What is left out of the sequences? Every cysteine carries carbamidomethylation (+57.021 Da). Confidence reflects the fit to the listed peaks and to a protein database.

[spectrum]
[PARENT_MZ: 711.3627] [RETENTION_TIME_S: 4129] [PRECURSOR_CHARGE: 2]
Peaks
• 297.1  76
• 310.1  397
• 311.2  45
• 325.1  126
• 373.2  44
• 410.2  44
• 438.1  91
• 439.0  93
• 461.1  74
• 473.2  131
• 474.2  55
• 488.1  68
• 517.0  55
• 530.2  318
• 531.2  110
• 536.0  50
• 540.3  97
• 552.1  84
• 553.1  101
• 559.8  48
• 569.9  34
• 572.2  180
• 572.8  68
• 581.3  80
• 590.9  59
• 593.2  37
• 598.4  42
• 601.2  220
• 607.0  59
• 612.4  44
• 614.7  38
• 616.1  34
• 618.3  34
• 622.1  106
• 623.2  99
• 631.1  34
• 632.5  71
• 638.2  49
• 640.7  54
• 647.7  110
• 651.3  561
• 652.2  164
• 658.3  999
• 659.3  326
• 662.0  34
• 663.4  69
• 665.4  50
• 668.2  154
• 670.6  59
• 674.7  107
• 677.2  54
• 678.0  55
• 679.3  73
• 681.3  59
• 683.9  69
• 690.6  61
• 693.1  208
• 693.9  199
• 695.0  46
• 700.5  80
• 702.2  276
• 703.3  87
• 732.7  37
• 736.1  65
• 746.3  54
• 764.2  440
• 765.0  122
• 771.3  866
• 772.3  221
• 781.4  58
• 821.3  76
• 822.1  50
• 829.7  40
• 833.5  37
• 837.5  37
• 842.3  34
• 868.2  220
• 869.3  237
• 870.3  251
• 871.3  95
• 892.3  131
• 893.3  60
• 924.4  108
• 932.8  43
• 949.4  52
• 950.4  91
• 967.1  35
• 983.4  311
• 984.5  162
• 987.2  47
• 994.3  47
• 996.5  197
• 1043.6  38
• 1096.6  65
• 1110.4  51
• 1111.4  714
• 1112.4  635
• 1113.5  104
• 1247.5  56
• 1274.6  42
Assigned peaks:
m/z 473.2: y5
m/z 530.2: y6
m/z 601.2: y7
m/z 658.3: y8
m/z 771.3: y9
m/z 870.3: y10
m/z 983.4: y11
m/z 572.2: y12(2+)
m/z 439.0: b3
m/z 552.1: b4
m/z 651.3: b5
m/z 764.2: b6
m/z 821.3: b7
m/z 892.3: b8
m/z 949.4: b9
m/z 1247.5: b13
m/z 746.3: b6-18
m/z 702.2: precursor-18(2+)
m/z 474.2: y5+i
m/z 531.2: y6+i
m/z 652.2: b5+i
m/z 659.3: y8+i
m/z 765.0: b6+i
m/z 772.3: y9+i
m/z 822.1: b7+i
m/z 871.3: y10+i
m/z 893.3: b8+i
m/z 984.5: y11+i
Match: YDCLVIGAGGAGLR
Probability correct: 50%
Runners-up: YDCLVLGAGGAGLR [50%]
These differ only by I and L, which have the same mass.
Observed mass: 1420.711 Da

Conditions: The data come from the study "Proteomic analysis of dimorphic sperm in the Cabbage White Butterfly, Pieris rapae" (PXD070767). Biological source: Pieris rapae rapae. The study characterizes the sperm proteome of the Cabbage White butterfly, comparing fertilizing eupyrene sperm with anucleate apyrene sperm. Sperm morphs were separated by panning from wild-caught adult males, pooled three males per biological replicate (six per morph), and analyzed label-free with technical replicates. Conditions of this sample: health: wild-caught adult male. Digestion of the proteins employed trypsin. The instrument in this experiment was Orbitrap Fusion Lumos; ions were fragmented by CID. The fragment scans are low resolution (about ±0.5 m/z).